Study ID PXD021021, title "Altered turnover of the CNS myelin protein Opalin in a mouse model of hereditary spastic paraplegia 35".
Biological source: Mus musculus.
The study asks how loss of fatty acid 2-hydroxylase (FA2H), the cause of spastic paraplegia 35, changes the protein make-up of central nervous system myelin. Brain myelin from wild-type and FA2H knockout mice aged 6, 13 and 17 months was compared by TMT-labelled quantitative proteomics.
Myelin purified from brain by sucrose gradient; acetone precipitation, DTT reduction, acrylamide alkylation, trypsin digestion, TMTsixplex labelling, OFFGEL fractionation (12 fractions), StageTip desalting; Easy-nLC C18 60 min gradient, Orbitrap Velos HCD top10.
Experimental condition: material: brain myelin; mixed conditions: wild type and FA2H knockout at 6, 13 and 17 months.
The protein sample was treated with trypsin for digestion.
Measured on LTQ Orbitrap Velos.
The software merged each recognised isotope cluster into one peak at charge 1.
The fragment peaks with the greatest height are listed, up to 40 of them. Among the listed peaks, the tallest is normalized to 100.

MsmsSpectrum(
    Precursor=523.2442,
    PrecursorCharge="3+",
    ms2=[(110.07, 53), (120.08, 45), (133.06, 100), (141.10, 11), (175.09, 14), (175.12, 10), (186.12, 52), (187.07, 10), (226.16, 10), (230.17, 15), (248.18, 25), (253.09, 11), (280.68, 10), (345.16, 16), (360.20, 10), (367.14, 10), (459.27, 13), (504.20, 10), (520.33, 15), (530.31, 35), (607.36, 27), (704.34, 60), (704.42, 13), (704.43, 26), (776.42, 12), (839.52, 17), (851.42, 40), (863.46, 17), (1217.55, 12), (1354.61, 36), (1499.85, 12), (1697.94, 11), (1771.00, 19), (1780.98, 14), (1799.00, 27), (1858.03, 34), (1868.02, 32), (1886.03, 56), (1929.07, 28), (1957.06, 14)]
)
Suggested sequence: NVHDNHFC(+71.04)AVNAR, probability 99%
Modified residues: propionamide on C8
Monoisotopic mass: 1566.7110 Da
Precursor mass error: -0.1 ppm
Matched intensity: 33%
Residues the ladder does not order: N1-V2, D4-H6, F7-C8, N11-A12
Identified fragments: 110.07 = H immonium, 120.08 = F immonium, 175.12 = y1, 186.12 = a2, 360.20 = y3, 367.14 = HDN internal, 459.27 = y4, 504.20 = HDNH internal, 530.31 = y5, 851.42 = y7, 1217.55 = y10, 1354.61 = y11